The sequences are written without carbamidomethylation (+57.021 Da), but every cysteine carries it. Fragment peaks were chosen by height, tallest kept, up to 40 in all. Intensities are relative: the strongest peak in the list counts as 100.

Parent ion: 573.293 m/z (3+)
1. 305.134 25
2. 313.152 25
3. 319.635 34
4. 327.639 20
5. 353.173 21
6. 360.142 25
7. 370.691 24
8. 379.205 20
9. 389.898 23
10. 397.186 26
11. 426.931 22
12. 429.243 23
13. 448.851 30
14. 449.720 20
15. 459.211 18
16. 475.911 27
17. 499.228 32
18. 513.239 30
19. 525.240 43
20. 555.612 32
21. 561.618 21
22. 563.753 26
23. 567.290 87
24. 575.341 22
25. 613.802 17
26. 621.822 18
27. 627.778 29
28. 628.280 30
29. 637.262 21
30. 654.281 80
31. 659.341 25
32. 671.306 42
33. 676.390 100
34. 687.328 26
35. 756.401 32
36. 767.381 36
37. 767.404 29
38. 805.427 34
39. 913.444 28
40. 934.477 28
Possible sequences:
- QERQELEETEVVTK, fairly high, 90%
Molecular formula: C71H120N20O29 | Intensity explained: 55% | Bonds covered: 5 of 13
Peaks accounted for: 360.142: EET internal, 397.186: b3-NH3, 459.211: ETEV internal, 513.239: b8-NH3++, 525.240: b4-NH3, 563.753: b9-NH3++, 567.290: parent-H2O+++, 575.341: y5, 627.778: b10-H2O++, 628.280: b10-NH3++, 654.281: b5-NH3, 671.306: b5, 676.390: y6, 767.381: b6-NH3, 805.427: y7, 913.444: b7, 934.477: y8

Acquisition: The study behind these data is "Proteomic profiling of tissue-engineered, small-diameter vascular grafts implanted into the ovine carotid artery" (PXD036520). This sample is of Ovis aries origin. The protease used was trypsin. Mass spectrometer used: timsTOF Pro.